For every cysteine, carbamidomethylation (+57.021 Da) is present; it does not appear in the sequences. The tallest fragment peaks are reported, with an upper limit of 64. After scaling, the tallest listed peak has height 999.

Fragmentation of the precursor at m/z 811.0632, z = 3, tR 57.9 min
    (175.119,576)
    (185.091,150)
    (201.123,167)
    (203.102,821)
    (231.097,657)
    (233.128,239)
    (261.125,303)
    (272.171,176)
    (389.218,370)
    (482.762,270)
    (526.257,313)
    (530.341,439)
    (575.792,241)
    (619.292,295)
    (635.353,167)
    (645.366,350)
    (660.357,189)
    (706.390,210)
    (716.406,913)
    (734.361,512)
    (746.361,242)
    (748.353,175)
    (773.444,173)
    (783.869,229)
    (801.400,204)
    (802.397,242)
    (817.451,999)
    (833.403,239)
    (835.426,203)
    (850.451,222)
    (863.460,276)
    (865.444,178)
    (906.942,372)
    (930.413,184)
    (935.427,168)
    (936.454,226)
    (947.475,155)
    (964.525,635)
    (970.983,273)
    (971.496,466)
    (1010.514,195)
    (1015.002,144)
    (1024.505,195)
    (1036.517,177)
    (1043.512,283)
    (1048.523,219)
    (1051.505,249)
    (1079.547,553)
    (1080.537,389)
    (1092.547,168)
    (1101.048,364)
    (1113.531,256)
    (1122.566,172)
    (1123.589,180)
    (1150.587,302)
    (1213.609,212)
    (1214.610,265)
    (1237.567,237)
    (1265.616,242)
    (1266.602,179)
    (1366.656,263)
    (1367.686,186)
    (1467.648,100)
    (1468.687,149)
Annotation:
175.119: y1
203.102: a2
231.097: b2
233.128: internal PY-CO
261.125: internal PY
389.218: internal PYK
482.762: y8++
530.341: y4
575.792: y10++
635.353: internal PYKFV
645.366: y5
706.390: internal PYKFVA
716.406: y6
734.361: y19+++
748.353: y13++
783.869: y14++
817.451: y7
833.403: y15++
865.444: b7
906.942: y16++
964.525: y8
970.983: y17++
1043.512: y18-H2O++
1079.547: y9
1092.547: y19-NH3++
1101.048: y19++
1150.587: y10
1265.616: y11
1366.656: y12
1467.648: b13
Rank 1: TEPYKFVAETDADFTADNIKR - very strong, 99%
Chemical formula: C108H163N27O37
Monoisotopic mass: 2430.1703 Da
Matched intensity: 61%
Backbone bonds with an ion: 16 of 20
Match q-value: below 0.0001
Taxon: Nasonia vitripennis
Neutral mass: 2430.168 Da

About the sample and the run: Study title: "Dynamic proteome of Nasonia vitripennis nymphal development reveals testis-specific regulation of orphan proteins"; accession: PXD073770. The biological material was derived from Nasonia vitripennis. Proteins were proteolysed with trypsin. Instrument: Q Exactive HF.